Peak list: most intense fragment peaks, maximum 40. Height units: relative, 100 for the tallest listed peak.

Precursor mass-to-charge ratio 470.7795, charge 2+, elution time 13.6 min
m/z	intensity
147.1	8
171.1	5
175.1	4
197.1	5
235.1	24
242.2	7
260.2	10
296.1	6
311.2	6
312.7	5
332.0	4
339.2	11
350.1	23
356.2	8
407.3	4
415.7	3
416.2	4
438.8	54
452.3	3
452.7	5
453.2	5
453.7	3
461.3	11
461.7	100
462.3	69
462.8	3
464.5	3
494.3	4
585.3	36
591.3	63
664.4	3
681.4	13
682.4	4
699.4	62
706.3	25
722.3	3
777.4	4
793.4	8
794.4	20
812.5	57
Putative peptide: KLNPNNLK - 0.99
PTMs: none | Calculated mass: 939.5502 Da | Error: -6.1 ppm | Intensity explained: 51% | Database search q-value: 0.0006 | From protein: Solute carrier family 35 member B1 (AB1Y20_015239, A0AB34JX87) | Protein positions: 190-197 | Protein's organism: Prymnesium parvum | Observed mass: 939.544 Da | Order taken from the database: none
Fragment annotation:
m/z 147.1: y1
m/z 260.2: y2
m/z 585.3: y5
m/z 699.4: y6
m/z 350.1: y6^2+
m/z 812.5: y7
m/z 453.2: b4
m/z 681.4: b6
m/z 794.4: b7
m/z 339.2: b3-NH3
m/z 664.4: b6-NH3
m/z 777.4: b7-NH3
m/z 461.7: precursor-H2O^2+

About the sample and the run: Sample from Prymnesium parvum. The sample: strain: 12B1; material: lyophilized cell pellet; extract: tryptic peptides (urea/SDS lysate). Peptides were produced with trypsin as the protease. Instrument: Orbitrap Fusion (fragmentation by CID). MS2 resolution: low (0.5 m/z tolerance).